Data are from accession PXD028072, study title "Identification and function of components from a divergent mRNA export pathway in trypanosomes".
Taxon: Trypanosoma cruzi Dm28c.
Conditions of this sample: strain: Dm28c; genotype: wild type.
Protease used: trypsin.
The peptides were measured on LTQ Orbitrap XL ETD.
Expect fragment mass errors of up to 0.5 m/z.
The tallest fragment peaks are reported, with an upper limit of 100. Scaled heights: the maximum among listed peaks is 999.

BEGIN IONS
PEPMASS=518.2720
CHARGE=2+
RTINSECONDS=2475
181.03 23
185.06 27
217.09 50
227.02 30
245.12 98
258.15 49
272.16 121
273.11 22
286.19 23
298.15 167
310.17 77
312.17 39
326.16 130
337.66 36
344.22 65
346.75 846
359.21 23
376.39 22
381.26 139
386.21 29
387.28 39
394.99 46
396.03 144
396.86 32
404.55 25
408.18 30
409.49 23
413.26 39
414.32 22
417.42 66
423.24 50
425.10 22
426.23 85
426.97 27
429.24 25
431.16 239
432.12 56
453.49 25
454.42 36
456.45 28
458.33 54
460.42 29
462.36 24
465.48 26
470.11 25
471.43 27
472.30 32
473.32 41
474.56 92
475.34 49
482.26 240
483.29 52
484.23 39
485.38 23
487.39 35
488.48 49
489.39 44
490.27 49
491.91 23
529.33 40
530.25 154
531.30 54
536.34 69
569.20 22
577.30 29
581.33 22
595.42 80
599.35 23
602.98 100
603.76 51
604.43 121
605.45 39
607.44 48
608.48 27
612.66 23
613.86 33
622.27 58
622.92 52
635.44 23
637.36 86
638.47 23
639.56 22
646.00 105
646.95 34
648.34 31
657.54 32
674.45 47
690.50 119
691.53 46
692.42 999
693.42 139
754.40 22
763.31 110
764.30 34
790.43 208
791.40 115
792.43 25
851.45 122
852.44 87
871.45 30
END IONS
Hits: {"EDVPLTAYK": "high, 99%"}
Modified residues: none; Chemical formula: C47H74N10O16; Mass error: +1.0 ppm; Bond coverage: 6 of 8; Source protein: Cytochrome b5 (TCDM_13763, V5BRX2); Location: 97-105; Residues whose order the peaks leave open: E1-D2, Y8-K9
Peaks accounted for:
310.17 → y2
381.26 → y3
482.26 → y4
595.42 → y5
298.15 → y5^2
692.42 → y6
346.75 → y6^2
245.12 → b2
344.22 → b3
674.45 → y6-H2O
326.16 → b3-H2O
423.24 → b4-H2O
536.34 → b5-H2O
637.36 → b6-H2O
871.45 → b8-H2O
217.09 → a2
483.29 → y4 M+1
638.47 → b6-H2O M+1
693.42 → y6 M+1